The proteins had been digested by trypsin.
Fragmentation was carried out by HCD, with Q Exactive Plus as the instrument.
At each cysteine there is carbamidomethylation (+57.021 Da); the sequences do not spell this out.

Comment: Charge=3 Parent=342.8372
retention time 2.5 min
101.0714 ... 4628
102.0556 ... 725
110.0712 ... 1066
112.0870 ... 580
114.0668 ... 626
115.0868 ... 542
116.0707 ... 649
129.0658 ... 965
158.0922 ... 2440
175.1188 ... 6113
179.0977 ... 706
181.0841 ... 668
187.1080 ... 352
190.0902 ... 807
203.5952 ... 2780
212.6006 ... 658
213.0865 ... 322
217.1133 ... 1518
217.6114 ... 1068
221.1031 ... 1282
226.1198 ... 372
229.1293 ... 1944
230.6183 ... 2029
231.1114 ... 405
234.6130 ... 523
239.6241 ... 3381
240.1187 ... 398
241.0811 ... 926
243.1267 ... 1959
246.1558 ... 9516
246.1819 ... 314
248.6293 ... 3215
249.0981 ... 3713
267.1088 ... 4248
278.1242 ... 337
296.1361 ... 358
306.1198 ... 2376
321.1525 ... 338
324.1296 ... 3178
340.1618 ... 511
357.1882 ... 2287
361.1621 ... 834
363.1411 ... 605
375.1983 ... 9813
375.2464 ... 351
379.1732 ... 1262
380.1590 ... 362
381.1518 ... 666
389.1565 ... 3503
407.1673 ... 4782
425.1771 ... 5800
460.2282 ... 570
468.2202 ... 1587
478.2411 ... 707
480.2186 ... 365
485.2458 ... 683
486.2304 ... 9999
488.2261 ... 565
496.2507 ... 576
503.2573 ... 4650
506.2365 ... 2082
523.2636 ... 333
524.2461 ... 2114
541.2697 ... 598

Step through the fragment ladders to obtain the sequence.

From precursor m/z 342.8372 and charge 3+, the neutral mass comes to 1025.490 Da.

y ions in order from the C-terminus, measured from water plus a proton (19.018):
y1 175.1188: +156.1010 = R
y2 246.1558: +71.0370 = A
y3 375.1983: +129.0425 = E
y4 503.2573: +128.0590 = Q
Whole peptide (MH+) minus the last y ion: 523.24 = an open gap

b ions: N-terminus first, starting mass one proton (1.007):
b2 267.1088: +266.1015 = a gap consistent with E + H
b3 324.1296: +57.0208 = G
b4 425.1771: +101.0475 = T
b5 524.2461: +99.0690 = V

Putting the steps together: [266.1015]GTVQEAR. This is not a full sequence.

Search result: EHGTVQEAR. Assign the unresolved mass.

EH weighs 266.102, for the gap of 266.1015.
Total: 1025.489 Da calculated, 1025.490 Da from the precursor.

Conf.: firm
Matched peaks: {"Imm-Q": 101.07, "a1": 102.06, "Imm-H": 110.07, "Imm-R-NH3": 112.09, "y1-NH3": 158.09, "y1": 175.12, "y3-H2O^2+": 179.10, "y2-NH3": 229.13, "y4-H2O^2+": 243.13, "y2": 246.16, "b2-H2O": 249.10, "b2": 267.11, "a3": 296.14, "b3-H2O": 306.12, "b3": 324.13, "y3-H2O": 357.19, "y3": 375.20, "b4-H2O": 407.17, "b4": 425.18, "y4-H2O": 485.25, "y4-NH3": 486.23, "a5": 496.25, "y4": 503.26, "b5-H2O": 506.24, "b5": 524.25}